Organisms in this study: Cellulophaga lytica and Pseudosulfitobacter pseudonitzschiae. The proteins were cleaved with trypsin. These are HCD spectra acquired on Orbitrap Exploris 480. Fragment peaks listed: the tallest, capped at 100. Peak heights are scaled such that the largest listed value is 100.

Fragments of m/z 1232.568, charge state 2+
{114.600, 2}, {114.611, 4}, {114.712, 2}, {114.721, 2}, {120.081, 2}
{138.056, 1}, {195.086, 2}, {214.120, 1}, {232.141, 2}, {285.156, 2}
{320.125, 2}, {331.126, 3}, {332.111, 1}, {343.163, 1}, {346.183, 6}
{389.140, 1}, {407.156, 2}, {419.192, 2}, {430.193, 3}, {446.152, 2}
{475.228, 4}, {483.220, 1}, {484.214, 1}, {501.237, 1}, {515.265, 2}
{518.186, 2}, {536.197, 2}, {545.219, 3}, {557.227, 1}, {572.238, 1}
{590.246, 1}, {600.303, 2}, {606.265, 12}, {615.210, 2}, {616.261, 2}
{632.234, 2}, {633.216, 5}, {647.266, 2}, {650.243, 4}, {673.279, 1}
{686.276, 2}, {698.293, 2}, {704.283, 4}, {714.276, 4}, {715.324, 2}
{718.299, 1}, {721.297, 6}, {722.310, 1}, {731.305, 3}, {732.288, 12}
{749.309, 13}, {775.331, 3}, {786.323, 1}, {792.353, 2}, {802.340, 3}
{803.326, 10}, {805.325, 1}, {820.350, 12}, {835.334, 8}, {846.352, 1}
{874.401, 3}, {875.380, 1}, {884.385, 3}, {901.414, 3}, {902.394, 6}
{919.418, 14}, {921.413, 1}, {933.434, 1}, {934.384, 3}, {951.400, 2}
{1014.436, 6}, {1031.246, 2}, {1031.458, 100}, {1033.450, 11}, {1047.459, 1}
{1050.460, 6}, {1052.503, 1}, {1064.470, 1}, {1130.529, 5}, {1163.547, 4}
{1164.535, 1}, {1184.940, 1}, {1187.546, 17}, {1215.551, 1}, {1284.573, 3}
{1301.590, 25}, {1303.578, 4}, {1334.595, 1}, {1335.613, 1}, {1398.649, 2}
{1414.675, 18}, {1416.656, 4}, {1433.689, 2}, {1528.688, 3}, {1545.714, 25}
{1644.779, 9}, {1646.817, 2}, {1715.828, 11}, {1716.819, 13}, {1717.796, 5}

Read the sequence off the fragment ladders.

For precursor m/z 1232.568 and charge 2+: neutral mass 2463.121 Da.

y series (read from the C-terminus; start 19.018, water plus a proton):
y2 232.141: +213.123 = perhaps G + R, or N + V (order unknown)
y3 346.183: +114.042 = N
y4 475.228: +129.045 = E
y5 606.265: +131.037 = M
y6 721.297: +115.032 = D
y7 835.334: +114.037 = N
y9 1031.458: +196.124 = perhaps P + V (order unknown)
y10 1130.529: +99.071 = V
y11 1187.546: +57.017 = G
y12 1301.590: +114.044 = N
y13 1414.675: +113.085 = L/I
y14 1545.714: +131.039 = M
y15 1644.779: +99.065 = V
y16 1715.828: +71.049 = A
Step from the final y ion to the whole peptide (MH+): 748.30 = residues left unassigned

b ladder from the N-terminus, baseline proton = 1.007:
b 320.125: +319.118 = residues left unassigned
b 407.156: +87.031 = S
b 536.197: +129.041 = E
b 650.243: +114.046 = N
b 749.309: +99.066 = V
b 820.350: +71.041 = A
b 919.418: +99.068 = V
b 1050.460: +131.042 = M
b 1163.547: +113.087 = L/I
b 1334.595: +171.048 = perhaps G + N (order unknown)

Combined: [319.118]SENVAVMLNGV[196.124]NDMEN[213.123]. These steps give only the mass of each gap. L = Leu or Ile.

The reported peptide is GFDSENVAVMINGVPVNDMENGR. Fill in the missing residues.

GFD weighs 319.117, for the gap of 319.118.
PV weighs 196.121, for the gap of 196.124.
GR weighs 213.123, for the gap of 213.123.
Calculated mass 2463.116 Da; observed 2463.121 Da.

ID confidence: high, 99%
Assigned peaks: 120.081: imm F | 214.120: int(NV) | 232.141: y2 | 285.156: int(NVA) | 320.125: b3 | 331.126: int(SEN) | 332.111: int(DSE) | 343.163: int(ENV) | 346.183: y3 | 389.140: b4-H2O | 407.156: b4 | 430.193: int(SENV) | 446.152: int(DSEN) | 475.228: y4 | 518.186: b5-H2O | 536.197: b5 | 606.265: y5 | 632.234: b6-H2O | 633.216: b6-NH3 | 650.243: b6 | 721.297: y6 | 731.305: b7-H2O | 732.288: b7-NH3 | 749.309: b7 | 792.353: a8 | 802.340: b8-H2O | 803.326: b8-NH3 | 820.350: b8 | 835.334: y7 | 901.414: b9-H2O | 902.394: b9-NH3 | 919.418: b9 | 1014.436: y9-NH3 | 1031.458: y9 | 1050.460: b10 | 1130.529: y10 | 1163.547: b11 | 1187.546: y11 | 1284.573: y12-NH3 | 1301.590: y12 | 1334.595: b13 | 1414.675: y13 | 1416.656: b14-NH3 | 1433.689: b14 | 1528.688: y14-NH3 | 1545.714: y14 | 1644.779: y15 | 1715.828: y16 | 1716.819: y16 M+1